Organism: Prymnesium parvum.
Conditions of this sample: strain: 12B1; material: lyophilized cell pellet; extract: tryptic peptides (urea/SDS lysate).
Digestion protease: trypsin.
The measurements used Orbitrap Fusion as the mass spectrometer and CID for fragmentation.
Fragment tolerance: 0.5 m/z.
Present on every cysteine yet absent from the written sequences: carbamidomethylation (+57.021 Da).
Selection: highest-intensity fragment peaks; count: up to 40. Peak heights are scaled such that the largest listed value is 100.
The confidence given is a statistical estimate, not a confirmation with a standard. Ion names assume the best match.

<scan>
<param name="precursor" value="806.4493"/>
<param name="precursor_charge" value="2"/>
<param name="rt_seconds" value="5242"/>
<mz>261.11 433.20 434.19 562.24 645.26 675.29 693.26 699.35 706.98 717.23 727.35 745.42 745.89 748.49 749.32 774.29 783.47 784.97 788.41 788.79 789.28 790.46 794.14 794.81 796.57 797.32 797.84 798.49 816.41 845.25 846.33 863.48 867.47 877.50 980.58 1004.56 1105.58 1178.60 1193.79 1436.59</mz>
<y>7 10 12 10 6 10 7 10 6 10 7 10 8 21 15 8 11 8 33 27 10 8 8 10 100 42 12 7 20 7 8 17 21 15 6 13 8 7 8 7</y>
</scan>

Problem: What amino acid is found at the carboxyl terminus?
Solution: The residue is arginine (R).

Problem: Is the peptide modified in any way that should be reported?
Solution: None.

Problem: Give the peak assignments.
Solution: y7 at 699.35, y8 at 796.57, y9 at 867.47, y9++ at 434.19, y10 at 1004.56, y11 at 1105.58, b2 at 261.11, b6 at 745.42, b7 at 816.41, b10++ at 562.24, b6-H2O at 727.35, a7 at 788.41

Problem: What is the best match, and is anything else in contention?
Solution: IFVFTHAPPIGSGLR (prob. 99%)

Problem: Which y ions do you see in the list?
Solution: y7, y8, y9, y10 and y11.

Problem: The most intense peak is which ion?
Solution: The ion observed at m/z 796.57 is y8. It represents the last 8 residues (PPIGSGLR), charge 1+.